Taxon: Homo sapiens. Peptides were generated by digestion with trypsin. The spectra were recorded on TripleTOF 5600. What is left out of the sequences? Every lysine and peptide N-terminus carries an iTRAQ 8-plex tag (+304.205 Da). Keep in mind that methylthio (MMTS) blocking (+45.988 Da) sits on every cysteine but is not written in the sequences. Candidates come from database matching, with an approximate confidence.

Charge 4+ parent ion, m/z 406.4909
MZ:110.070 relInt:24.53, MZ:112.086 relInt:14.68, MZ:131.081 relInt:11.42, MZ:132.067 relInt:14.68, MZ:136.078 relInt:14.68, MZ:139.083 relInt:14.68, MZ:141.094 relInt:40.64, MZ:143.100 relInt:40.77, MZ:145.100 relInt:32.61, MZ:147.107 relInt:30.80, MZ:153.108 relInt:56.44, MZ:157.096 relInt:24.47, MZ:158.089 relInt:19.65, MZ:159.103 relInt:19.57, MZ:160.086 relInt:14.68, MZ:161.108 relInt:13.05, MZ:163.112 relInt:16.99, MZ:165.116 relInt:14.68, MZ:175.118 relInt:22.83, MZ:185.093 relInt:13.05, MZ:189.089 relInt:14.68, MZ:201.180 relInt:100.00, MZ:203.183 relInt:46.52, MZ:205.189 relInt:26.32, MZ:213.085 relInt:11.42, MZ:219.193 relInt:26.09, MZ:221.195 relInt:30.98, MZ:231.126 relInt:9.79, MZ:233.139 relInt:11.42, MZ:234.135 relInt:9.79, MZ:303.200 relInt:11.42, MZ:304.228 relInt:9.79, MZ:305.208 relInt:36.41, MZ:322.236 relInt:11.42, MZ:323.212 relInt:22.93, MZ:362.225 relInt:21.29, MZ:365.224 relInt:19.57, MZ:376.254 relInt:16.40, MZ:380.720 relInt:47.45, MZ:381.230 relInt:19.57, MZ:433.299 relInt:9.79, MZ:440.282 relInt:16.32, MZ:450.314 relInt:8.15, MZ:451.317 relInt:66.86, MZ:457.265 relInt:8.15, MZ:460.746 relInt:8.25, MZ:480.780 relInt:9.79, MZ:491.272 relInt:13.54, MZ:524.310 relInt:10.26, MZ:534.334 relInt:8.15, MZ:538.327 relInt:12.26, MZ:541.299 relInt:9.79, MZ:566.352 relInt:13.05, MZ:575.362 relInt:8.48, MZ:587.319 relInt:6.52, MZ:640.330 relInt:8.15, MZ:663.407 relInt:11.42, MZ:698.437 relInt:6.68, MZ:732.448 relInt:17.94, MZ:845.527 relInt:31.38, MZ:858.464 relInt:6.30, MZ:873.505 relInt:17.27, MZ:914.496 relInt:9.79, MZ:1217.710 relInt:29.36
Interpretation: GRQNISPDK
How sure: 90%
Alternative assignments: nothing close
Modifications: only the fixed ones; Molecular formula: C55[13C]14H119N21[15N]2O21; Error: -1.0 ppm; Bond coverage: 5 of 8; Organism: Homo sapiens; Observed mass: 1621.934 Da
Peak labels: 451.317 y1, 380.720 b4^2+, 845.527 a5, 873.505 b5, 112.086 R-NH3 immonium, 566.352 y2, 663.407 y3, 480.780 b6^2+